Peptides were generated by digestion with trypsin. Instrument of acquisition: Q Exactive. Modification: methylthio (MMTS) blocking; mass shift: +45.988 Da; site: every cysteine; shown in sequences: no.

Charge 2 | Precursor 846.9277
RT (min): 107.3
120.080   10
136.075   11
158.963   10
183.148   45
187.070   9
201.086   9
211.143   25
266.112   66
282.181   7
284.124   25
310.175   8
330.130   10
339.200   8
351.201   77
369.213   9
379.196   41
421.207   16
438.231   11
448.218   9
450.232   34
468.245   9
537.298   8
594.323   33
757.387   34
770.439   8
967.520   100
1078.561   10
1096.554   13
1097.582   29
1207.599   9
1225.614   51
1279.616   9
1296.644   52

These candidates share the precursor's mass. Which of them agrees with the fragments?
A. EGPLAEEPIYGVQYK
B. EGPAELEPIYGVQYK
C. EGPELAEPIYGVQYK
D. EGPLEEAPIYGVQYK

A, EGPLAEEPIYGVQYK. Count of matched b and y ions: 12 for A, 9 for B, 9 for C and 9 for D.

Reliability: high
Peaks accounted for: Imm-Y 136.075; internal PL-CO 183.148; b2+ 187.070; internal AE 201.086; internal PL 211.143; b3-H2O+ 266.112; internal PLA 282.181; b3+ 284.124; y2+ 310.175; internal AEE 330.130; internal GPLA 339.200; b4-H2O+ 379.196; y3-NH3+ 421.207; y3+ 438.231; internal YGVQ 448.218; b5-H2O+ 450.232; b5+ 468.245; y4+ 537.298; y5+ 594.323; y6+ 757.387; y8+ 967.520; y9-H2O+ 1078.561; y9+ 1096.554; y10-H2O+ 1207.599; y10+ 1225.614; y11-NH3+ 1279.616; y11+ 1296.644